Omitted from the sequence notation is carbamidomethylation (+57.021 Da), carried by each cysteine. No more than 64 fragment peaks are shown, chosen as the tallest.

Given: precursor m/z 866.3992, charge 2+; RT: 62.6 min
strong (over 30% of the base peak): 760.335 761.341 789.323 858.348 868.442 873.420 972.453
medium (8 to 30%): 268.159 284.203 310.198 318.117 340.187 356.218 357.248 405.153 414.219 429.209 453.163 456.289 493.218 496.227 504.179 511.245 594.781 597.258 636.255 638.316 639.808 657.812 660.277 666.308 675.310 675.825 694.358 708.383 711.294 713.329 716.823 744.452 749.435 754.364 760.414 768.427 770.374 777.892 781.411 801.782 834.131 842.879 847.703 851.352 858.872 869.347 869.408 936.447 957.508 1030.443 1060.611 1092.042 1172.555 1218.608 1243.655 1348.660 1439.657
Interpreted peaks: 760.335 (y6); 873.420 (y7 +L); 356.218 (b3 +LLE); 972.453 (b8); 493.218 (y8-NH3^2+); 713.329 (b6-NH3)
Proposed sequence: LLEMNEELPTHMQF 0.35 / something else 0.65

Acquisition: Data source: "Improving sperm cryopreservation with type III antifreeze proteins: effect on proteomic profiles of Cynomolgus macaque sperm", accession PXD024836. Sample details: organism: Macaca fascicularis; material: sperm. The proteins underwent trypsin digestion. Instrument | timsTOF Pro.